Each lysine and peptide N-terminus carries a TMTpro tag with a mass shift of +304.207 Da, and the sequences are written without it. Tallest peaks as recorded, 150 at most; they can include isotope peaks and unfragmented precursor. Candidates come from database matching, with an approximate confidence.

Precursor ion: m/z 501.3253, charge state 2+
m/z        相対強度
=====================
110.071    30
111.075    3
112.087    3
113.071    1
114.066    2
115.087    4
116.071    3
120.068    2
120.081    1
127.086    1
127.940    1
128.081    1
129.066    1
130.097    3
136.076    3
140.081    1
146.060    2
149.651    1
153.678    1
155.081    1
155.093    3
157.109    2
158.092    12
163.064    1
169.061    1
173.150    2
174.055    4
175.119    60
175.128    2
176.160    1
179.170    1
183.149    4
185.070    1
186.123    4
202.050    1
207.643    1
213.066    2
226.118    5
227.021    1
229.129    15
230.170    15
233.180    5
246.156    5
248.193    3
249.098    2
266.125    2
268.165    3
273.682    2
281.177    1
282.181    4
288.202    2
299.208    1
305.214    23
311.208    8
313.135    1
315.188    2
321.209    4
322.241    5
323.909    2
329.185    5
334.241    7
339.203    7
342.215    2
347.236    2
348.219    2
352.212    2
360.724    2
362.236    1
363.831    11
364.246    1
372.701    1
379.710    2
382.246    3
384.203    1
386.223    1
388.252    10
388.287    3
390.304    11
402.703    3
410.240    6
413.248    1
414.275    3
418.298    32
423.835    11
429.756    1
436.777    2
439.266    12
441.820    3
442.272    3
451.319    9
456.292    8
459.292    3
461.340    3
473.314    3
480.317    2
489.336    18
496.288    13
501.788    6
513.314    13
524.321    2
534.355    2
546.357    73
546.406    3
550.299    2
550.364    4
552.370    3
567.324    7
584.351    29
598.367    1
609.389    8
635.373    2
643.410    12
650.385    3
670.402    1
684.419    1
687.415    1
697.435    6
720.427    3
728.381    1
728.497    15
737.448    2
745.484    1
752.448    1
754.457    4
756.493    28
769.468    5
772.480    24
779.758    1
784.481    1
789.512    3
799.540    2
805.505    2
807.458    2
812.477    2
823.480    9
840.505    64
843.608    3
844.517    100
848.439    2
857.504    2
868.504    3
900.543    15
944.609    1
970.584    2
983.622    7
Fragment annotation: 175.119 [y1] | 246.156 [y2] | 456.292 [y4] | 513.314 [y5] | 584.351 [y6] | 418.298 [b1] | 489.336 [b2] | 546.357 [b3] | 643.410 [b4] | 756.493 [b5] | 157.109 [y1-H2O] | 158.092 [y1-NH3] | 229.129 [y2-NH3] | 342.215 [y3-NH3] | 439.266 [y4-NH3] | 496.288 [y5-NH3] | 567.324 [y6-NH3] | 390.304 [a1] | 461.340 [a2] | 728.497 [a5] | 226.118 [internal AGP] | 268.165 [internal GPL] | 282.181 [internal PLA] | 339.203 [internal AGPL] | 112.087 [imm. R-NH3] | 305.214 [intact tag]
Likeliest peptide: LAGPLAR (prob. 0.95)
Monoisotopic mass: 1000.6354 Da; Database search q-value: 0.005; Source protein: Smoothelin-like protein 2 (Smtnl2, Q8CI12); Protein positions: 52-58

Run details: Derived from Mus musculus. Recorded for this sample: strain: C57BL/6J; genotype: wild type; mixed in run: ages 6, 15, 24 and 30 months. Digestion protease: trypsin. The measurements were made on Orbitrap Fusion Lumos.